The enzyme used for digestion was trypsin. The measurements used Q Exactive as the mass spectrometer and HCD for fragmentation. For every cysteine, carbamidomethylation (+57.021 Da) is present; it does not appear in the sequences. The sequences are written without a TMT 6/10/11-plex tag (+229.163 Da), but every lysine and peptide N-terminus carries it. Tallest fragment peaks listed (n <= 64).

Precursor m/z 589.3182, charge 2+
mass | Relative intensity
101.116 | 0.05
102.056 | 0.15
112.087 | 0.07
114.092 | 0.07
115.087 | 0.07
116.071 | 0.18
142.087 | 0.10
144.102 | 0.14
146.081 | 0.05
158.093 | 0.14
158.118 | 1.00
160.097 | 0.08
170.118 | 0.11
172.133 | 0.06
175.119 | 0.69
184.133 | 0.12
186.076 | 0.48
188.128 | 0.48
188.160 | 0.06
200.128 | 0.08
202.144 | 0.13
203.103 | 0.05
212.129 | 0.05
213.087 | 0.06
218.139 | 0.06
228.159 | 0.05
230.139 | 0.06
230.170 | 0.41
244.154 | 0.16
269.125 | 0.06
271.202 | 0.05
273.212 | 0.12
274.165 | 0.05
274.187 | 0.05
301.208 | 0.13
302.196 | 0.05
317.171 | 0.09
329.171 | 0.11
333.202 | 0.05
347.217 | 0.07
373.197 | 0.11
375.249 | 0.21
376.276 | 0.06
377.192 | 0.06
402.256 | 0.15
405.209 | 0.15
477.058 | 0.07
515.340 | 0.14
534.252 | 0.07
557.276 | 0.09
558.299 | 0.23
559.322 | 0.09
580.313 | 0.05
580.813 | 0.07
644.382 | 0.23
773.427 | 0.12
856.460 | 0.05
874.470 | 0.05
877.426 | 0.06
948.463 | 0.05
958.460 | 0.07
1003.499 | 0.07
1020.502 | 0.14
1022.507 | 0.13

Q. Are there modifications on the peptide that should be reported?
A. Yes, specifically deamidation on Q5.

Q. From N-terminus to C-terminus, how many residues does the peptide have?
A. Peptide length = 8 residues.

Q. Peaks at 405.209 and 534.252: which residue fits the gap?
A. Observed 129.043, residue mass 129.043, matched to glutamine (Q) with deamidation.

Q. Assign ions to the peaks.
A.
102.056	immonium E
112.087	immonium R-NH3
158.093	y1-NH3
175.119	y1
230.170	intact tag
273.212	a1
301.208	b1
402.256	b2
405.209	y3
515.340	b3
534.252	y4
580.313	parent-H2O²⁺
580.813	parent-H2O²⁺ isotope
644.382	b4
773.427	b5
856.460	b6-H2O
874.470	b6
877.426	y7

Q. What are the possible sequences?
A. ATLEQ(+0.98)TER 0.99

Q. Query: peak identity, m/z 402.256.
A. Identity of m/z 402.256: b2 - the first 2 residues (AT), charge 1+.

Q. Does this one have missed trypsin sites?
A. No, none.

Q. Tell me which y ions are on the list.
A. y1, y3, y4 and y7.

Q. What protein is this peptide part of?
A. Myosin-2 (Myh2, G3UW82), residues 1697 to 1704 (not unique: other genes encoding it, 3).